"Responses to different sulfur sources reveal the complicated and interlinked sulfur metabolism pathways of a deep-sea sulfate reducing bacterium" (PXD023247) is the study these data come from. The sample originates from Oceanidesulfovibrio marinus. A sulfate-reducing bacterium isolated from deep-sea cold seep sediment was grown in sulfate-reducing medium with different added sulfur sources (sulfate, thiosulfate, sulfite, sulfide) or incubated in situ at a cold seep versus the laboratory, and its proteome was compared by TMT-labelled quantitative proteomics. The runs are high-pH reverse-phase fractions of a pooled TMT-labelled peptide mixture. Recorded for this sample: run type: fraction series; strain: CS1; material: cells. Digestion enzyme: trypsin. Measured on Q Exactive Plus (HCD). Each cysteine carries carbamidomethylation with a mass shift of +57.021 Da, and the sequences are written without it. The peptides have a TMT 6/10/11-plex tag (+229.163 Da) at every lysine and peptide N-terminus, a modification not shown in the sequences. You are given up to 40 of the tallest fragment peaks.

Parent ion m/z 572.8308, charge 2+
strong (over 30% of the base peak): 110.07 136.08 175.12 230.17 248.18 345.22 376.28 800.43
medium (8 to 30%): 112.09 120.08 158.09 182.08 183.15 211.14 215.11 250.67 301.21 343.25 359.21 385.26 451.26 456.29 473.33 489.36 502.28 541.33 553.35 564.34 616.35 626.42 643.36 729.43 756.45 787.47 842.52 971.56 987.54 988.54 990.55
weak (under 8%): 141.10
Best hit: LNVEDLGR (prob. 0.85) or another sequence or form (prob. 0.15)
Chemical formula: C46[13C]4H86N13[15N]O16
Calculated monoisotopic mass: 1143.6451 Da
Matched intensity: 35%
Backbone bonds with an ion: 3 of 7
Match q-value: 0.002
Source protein: Transcription termination/antitermination protein NusA (nusA, A0A6P1ZGN3)
Residues: 97-104
Peak assignments: y1 (175.12), y3 (345.22), b1 (343.25), b5 (800.43), y1-NH3 (158.09), y2-NH3 (215.11), Imm-R-NH3 (112.09), whole tag (230.17)